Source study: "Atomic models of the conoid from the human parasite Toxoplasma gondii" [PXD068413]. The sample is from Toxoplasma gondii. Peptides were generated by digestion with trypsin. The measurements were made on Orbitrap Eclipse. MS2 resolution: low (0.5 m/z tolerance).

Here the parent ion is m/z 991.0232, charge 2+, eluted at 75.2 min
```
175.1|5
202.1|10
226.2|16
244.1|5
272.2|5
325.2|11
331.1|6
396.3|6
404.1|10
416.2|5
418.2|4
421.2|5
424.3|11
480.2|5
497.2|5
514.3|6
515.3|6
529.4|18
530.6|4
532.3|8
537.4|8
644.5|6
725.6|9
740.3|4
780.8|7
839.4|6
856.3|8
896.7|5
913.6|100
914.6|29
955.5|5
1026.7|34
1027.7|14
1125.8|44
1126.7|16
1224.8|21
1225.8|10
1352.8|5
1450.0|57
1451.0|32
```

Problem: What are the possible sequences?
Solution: NSSDQPQVVIPTADLIQR, firm

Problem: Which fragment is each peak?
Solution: 913.6: y8; 1450.0: y13; 1125.8: y10; 1026.7: y9; 1451.0: y13 M+1; 914.6: y8 M+1; 1224.8: y11; 529.4: y4; 1126.7: y10 M+1; 1027.7: y9 M+1; 202.1: b2; 1225.8: y11 M+1; 404.1: b4; 725.6: y13²⁺; 856.3: b8; 532.3: b5; 514.3: b5-H2O; 839.4: b8-NH3; 644.5: y5; 175.1: y1; 272.2: b3-NH3; 955.5: b9; 416.2: y3; 896.7: y8-NH3; 1352.8: y12; 740.3: b7-NH3; 530.6: y4 M+1

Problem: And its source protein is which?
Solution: Uncharacterized protein (TGME49_223780, S8GEN9), residues 1588 to 1605.

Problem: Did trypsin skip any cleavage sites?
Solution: No missed sites.

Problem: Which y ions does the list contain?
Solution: y1, y3, y4, y5, y8, y9, y10, y11, y12 and y13.